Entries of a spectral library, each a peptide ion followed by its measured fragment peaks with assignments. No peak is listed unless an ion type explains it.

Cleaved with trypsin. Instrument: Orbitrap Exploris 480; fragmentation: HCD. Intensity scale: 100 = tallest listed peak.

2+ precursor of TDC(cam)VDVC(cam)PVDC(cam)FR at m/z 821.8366
120.080	29	immonium F
129.113	6	immonium R
133.042	75	immonium C(cam)
175.119	49	y1
189.087	10	a2
217.080	23	b2
375.131	35	DC(cam)V internal
377.109	47	b3
482.214	31	y3
573.197	11	b5-18
591.203	20	b5
597.250	15	y4
793.361	93	y6
953.391	100	y7
1052.459	45	y8
1167.484	99	y9
1266.557	31	y10
1426.600	8	y11
How sure: 99%